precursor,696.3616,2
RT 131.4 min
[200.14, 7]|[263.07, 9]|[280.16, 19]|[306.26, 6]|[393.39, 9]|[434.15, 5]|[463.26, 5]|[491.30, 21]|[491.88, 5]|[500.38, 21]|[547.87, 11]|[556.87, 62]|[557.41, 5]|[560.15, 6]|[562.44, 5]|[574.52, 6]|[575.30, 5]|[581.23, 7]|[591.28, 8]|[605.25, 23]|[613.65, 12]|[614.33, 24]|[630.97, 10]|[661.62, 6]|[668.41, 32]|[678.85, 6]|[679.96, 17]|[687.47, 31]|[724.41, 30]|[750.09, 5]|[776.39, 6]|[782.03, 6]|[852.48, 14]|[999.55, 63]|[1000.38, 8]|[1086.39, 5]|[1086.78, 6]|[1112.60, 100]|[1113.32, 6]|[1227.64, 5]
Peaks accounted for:
280.16 → y2 +NF
393.39 → y3 +I
724.41 → y6 +PSF
434.15 → b1 +[TMTpro]-E
581.23 → b2 +F
668.41 → b3 +S
852.48 → b5 +PS
999.55 → b6 +F
1112.60 → b7 +I
263.07 → y2-NH3
687.47 → precursor-H2O++
1000.38 → b6 isotope
Candidate: [TMTpro]-EFSPSFINF
Match confidence: confident
Modified residues: a TMTpro tag on the N-terminus
Theoretical neutral mass: 1390.7094 Da
Error: -0.5 ppm
Cleavages seen: 6 of 8
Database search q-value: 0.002
Taxon: Mus musculus
Measured neutral mass: 1390.709 Da

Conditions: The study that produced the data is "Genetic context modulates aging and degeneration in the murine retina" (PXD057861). The sample analysed here came from Mus musculus. Proteomics part of a multi-omics study of retinal aging across nine genetically diverse mouse strains (C57BL/6J, 129S1/SvImJ, NZO/HlLtJ, WSB/EiJ, CAST/EiJ, PWK/PhJ, NOD/ShiLtJ, A/J, BALB/cJ) at 4, 12 and 18+ months in both sexes. Retinal samples were randomized into TMTpro 16-plex multiplexes with a pooled carrier channel, so each run mixes strains and ages. Experimental condition: material: retina; mixed conditions: nine mouse strains at 4, 12 and 18 months, both sexes, plus pooled carrier channel. For digestion, trypsin was used. The instrument in this experiment was Orbitrap Eclipse; ions were fragmented by CID. Fragments were measured at unit resolution, so match them within 0.5 m/z.